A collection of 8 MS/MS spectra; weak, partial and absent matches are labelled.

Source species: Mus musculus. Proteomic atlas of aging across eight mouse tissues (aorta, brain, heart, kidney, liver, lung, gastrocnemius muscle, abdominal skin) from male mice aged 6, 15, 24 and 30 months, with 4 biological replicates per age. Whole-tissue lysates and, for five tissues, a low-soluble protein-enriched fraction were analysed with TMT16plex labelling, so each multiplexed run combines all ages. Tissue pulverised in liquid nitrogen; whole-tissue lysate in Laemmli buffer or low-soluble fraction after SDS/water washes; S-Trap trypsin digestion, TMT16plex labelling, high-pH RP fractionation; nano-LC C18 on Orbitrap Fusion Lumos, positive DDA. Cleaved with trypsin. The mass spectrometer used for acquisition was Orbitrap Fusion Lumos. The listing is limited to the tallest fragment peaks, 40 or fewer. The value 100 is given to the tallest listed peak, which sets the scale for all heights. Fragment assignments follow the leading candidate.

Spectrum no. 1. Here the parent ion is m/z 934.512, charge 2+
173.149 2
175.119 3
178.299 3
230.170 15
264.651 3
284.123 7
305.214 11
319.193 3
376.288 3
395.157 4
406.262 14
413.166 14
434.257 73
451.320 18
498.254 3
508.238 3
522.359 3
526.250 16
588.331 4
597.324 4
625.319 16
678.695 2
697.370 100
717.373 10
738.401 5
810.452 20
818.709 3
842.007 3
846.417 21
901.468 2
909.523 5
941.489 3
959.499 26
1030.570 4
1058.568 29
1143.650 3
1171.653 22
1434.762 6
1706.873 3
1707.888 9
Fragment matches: 451.32 (y1 +K[+304.2071]), 697.37 (y3 +PC[+45.9877]), 810.45 (y4 +I), 909.52 (y5 +V), 1434.76 (y10), 434.26 (b1 +[+304.2071]-E), 588.33 (b3 +PG), 717.37 (b4 +E), 846.42 (b5 +E), 959.50 (b6 +L), 1058.57 (b7 +V), 1171.65 (b8 +I), 941.49 (b6-H2O), 406.26 (a1), 1030.57 (a7), 1143.65 (a8), 284.12 (int PGE), 413.17 (int PGEE), 526.25 (int PGEEL), 625.32 (int PGEELV), 305.21 (cleaved tag)
Interpretation: [+304.2071]-EPGEELVIPC[+45.9877]K[+304.2071] [high, 90%]

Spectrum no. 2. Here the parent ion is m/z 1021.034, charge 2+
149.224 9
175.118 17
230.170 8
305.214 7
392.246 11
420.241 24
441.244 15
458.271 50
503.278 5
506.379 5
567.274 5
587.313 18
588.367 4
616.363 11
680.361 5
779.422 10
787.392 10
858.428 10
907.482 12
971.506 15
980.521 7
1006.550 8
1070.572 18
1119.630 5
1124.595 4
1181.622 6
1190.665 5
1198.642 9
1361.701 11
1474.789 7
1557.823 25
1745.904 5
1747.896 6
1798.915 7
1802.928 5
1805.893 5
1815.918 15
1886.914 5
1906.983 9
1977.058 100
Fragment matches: 175.12 (y1 +R), 458.27 (y4 +PSV), 587.31 (y5 +E), 787.39 (y7 +AE), 858.43 (y8 +A), 971.51 (y9 +L), 1198.64 (y11 +QV), 1361.70 (y12 +Y), 1474.79 (y13 +L), 420.24 (b1 +[+304.2071]-D), 567.27 (b2 +M[+15.9949]), 680.36 (b3 +L), 441.24 (y4-NH3), 1181.62 (y11-NH3), 1557.82 (y14-CH4SO), 503.28 (b2-CH4SO), 616.36 (b3-CH4SO), 779.42 (b4-CH4SO), 907.48 (b5-CH4SO), 1006.55 (b6-CH4SO), 1119.63 (b7-CH4SO), 1190.67 (b8-CH4SO), 392.25 (a1), 305.21 (cleaved tag)
Interpretation: [+304.2071]-DM[+15.9949]LYQVLAAEEPSVR [very high, 99%]

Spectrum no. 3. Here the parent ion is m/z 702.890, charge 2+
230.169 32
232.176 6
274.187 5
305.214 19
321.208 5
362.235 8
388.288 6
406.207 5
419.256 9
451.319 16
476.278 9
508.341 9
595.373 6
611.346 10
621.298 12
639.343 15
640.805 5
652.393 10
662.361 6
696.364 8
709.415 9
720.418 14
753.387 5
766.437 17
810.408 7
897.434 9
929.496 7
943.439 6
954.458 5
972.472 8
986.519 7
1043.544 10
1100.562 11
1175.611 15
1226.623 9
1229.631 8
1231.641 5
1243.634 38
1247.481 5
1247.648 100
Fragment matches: 451.32 (y1 +K[+304.2071]), 709.42 (y4 +SGN), 766.44 (y5 +G), 986.52 (y7 +YG), 419.26 (b1 +[+304.2071]-N), 639.34 (b3 +YG), 696.36 (b4 +G), 954.46 (b7 +SGN), 611.35 (a3), 305.21 (cleaved tag)
Interpretation: [+304.2071]-NYGGSGNK[+304.2071] [moderate, 70%]; [+304.2071]-NGYGSGNK[+304.2071] [very low, 20%]
Two adjacent residues could be the other way round.

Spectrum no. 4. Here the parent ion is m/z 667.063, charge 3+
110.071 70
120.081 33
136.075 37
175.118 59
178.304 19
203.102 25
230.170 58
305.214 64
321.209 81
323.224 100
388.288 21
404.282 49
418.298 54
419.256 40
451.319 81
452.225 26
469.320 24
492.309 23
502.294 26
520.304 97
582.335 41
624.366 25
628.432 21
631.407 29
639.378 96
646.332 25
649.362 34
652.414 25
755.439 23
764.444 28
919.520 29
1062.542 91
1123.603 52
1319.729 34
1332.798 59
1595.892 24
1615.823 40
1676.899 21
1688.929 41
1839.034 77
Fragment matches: 175.12 (y1 +R), 1062.54 (y10), 1595.89 (y12 +TK[+304.2071]), 404.28 (b1 +[+304.2071]-V), 469.32 (b3++ +TK[+304.2071]), 631.41 (b7++), 755.44 (b9++ +VC[+45.9877]), 305.21 (cleaved tag)
Interpretation: [+304.2071]-VTK[+304.2071]PGGLVC[+45.9877]LTTR [high, 90%]

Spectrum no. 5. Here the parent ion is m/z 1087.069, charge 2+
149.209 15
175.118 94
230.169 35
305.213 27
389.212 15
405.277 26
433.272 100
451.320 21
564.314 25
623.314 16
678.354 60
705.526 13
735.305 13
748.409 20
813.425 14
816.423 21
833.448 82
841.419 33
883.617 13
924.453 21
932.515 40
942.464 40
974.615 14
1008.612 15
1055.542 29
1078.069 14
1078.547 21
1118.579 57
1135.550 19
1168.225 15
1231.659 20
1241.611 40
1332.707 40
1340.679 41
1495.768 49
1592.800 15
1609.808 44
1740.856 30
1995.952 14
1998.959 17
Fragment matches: 175.12 (y1 +R), 389.21 (y3 +VD), 623.31 (y5 +SF), 833.45 (y7 +PI), 932.52 (y8 +V), 1118.58 (y10 +GE), 1231.66 (y11 +I), 1332.71 (y12 +T), 1495.77 (y13 +Y), 1609.81 (y14 +N), 1740.86 (y15 +M), 433.27 (b1 +[+304.2071]-Q), 564.31 (b2 +M), 678.35 (b3 +N), 841.42 (b4 +Y), 942.46 (b5 +T), 1055.54 (b6 +I), 1241.61 (b8 +GE), 1340.68 (b9 +V), 816.42 (y7-NH3), 1592.80 (y14-NH3), 924.45 (b5-H2O), 405.28 (a1), 813.43 (a4), 1078.07 (parent-H2O++), 1078.55 (parent-NH3++), 305.21 (cleaved tag)
Interpretation: [+304.2071]-QMNYTIGEVPISFVDR [very high, 99%]

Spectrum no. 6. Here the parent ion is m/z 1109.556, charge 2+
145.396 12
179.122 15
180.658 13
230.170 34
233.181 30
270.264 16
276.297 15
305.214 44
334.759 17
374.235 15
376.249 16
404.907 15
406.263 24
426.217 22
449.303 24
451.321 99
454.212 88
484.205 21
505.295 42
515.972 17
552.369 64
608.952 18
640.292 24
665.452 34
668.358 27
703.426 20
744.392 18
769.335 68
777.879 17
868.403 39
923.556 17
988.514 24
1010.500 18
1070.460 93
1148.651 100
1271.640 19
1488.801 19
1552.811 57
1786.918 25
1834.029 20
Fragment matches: 451.32 (y1 +K[+304.2071]), 552.37 (y2 +T), 665.45 (y3 +L), 1148.65 (y7), 454.21 (b1 +[+304.2071]-C[+45.9877]), 640.29 (b2 +W), 769.34 (b3 +E), 868.40 (b4 +V), 1070.46 (b6 +SD), 426.22 (a1), 484.21 (int PEEQ), 305.21 (cleaved tag)
Interpretation: [+304.2071]-C[+45.9877]WEVSDPEEQLTK[+304.2071] [high, 90%]

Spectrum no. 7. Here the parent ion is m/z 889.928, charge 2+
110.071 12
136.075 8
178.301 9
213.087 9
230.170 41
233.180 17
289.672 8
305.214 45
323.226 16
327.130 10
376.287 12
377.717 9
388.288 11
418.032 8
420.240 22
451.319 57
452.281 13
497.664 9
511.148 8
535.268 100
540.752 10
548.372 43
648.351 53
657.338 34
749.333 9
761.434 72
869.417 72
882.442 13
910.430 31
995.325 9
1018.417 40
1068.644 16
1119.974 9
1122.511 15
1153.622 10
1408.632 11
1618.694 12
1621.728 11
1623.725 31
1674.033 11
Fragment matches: 451.32 (y1 +K[+304.2071]), 657.34 (y3 +C[+45.9877]G), 869.42 (y5 +PD), 1018.42 (y6 +C[+45.9877]), 420.24 (b1 +[+304.2071]-D), 535.27 (b2 +D), 648.35 (b3 +I), 761.43 (b4 +L), 910.43 (b5 +C[+45.9877]), 1122.51 (b7 +PD), 882.44 (a5), 213.09 (int PD), 305.21 (cleaved tag)
Interpretation: [+304.2071]-DDILC[+45.9877]PDC[+45.9877]GK[+304.2071] [high, 90%]

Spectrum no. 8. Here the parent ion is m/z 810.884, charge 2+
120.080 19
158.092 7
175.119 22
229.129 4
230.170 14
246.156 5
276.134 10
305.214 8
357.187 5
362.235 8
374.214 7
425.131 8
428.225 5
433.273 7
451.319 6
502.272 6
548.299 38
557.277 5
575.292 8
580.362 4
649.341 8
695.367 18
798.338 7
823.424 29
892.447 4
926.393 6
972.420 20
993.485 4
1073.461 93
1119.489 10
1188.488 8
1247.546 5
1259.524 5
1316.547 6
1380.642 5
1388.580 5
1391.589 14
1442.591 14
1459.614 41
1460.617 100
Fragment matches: 175.12 (y1 +R), 246.16 (y2 +A), 374.21 (y3 +Q), 502.27 (y4 +Q), 649.34 (y5 +F), 798.34 (y6 +C[+45.9877]), 926.39 (y7 +Q), 1073.46 (y8 +F), 1188.49 (y9 +D), 1259.52 (y10 +A), 362.24 (b1 +[+304.2071]-G), 433.27 (b2 +A), 548.30 (b3 +D), 695.37 (b4 +F), 823.42 (b5 +Q), 972.42 (b6 +C[+45.9877]), 1119.49 (b7 +F), 1247.55 (b8 +Q), 158.09 (y1-NH3), 229.13 (y2-NH3), 357.19 (y3-NH3), 276.13 (int FQ), 425.13 (int FQC[+45.9877]), 120.08 (imm. F), 305.21 (cleaved tag)
Interpretation: [+304.2071]-GADFQC[+45.9877]FQQAR [high, 90%]